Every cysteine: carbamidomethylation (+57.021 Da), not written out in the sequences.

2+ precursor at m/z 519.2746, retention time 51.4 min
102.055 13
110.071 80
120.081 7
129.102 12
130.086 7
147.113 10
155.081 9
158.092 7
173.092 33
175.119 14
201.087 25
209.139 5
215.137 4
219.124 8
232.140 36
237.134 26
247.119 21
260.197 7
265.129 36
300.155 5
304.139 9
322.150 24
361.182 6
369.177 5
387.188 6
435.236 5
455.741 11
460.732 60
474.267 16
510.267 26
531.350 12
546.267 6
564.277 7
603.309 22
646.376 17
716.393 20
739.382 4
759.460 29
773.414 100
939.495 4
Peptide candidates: {"(+27.99)-VHGLEIEGR": 0.90}
Monoisotopic mass: 1036.5302 Da
Organism: Homo sapiens
Fragment annotation:
102.055 → E immonium
110.071 → H immonium
158.092 → y1-NH3
175.119 → y1
232.140 → y2
237.134 → a2
247.119 → b2-H2O
265.129 → b2
300.155 → internal-GLE
304.139 → b3-H2O
322.150 → b3
361.182 → y3
435.236 → b4
455.741 → y8++
474.267 → y4
510.267 → p-H2O++
546.267 → b5-H2O
564.277 → b5
603.309 → y5
716.393 → y6
773.414 → y7

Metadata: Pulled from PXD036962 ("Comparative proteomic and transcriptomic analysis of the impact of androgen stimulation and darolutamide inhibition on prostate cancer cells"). This sample is of Homo sapiens origin. Sample details: strain: VCaP; material: prostate cancer cell line. The protease here was trypsin. Fragmentation by HCD; spectra measured on Q Exactive Plus.